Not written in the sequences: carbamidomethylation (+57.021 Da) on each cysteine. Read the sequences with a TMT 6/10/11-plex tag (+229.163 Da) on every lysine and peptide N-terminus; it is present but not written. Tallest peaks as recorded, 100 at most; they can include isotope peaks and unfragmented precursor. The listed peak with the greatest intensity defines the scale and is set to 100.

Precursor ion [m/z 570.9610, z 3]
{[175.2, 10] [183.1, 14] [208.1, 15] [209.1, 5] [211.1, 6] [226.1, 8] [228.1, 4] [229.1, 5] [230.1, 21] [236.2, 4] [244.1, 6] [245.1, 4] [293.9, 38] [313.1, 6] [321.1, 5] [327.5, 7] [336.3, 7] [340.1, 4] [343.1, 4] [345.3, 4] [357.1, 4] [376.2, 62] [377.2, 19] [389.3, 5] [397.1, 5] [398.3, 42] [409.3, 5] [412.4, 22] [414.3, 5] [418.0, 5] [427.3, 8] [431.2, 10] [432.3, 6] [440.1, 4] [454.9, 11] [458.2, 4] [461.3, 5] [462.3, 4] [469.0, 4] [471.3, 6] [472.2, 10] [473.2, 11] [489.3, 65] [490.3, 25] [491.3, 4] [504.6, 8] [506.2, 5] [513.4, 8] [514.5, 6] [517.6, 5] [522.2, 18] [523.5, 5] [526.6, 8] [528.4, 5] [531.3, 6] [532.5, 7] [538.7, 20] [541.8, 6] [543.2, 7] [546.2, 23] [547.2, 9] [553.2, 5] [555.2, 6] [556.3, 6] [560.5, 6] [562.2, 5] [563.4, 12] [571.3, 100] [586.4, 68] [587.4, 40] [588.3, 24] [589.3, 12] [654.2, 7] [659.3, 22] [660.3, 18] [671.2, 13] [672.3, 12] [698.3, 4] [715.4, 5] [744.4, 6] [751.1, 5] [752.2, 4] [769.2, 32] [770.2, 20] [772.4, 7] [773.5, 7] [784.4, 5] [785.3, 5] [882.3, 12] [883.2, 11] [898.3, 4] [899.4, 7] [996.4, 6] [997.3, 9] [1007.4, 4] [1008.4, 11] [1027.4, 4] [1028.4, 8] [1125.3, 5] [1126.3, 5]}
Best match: S(ph)QEDLNEPIK
Confidence: 99%
Modified residues: phosphorylation on S1
Calculated mass: 1709.8643 Da
Mass error: -1.8 ppm
Matched intensity: 37%
Neutral mass: 1709.861 Da
Matched peaks: 376.2 y1 +K | 489.3 y2 +I | 586.4 y3 +P | 293.9 y3 2+ | 715.4 y4 +E | 397.1 b1 +S(ph) | 654.2 b3 +QE | 769.2 b4 +D | 882.3 b5 +L | 996.4 b6 +N | 1125.3 b7 +E | 563.4 b7 2+ | 471.3 y2-H2O | 427.3 b2-H3PO4 | 671.2 b4-H3PO4 | 784.4 b5-H3PO4 | 898.3 b6-H3PO4 | 1027.4 b7-H3PO4 | 659.3 b9-H2O 2+ | 472.2 y6 2+ or y2-NH3 | 377.2 y1 13C | 490.3 y2 13C | 770.2 b4 13C

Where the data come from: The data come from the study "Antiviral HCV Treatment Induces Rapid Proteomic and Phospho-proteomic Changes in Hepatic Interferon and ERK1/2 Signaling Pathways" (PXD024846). The biological source of the sample is Homo sapiens. Recorded for this sample: material: liver biopsy; clinical group: chronic hepatitis C virus infection; treatment: before and after direct-acting antiviral therapy mixed in TMT plex. Analysis was carried out on Orbitrap Fusion. Fragments were measured at unit resolution, so match them within 0.5 m/z.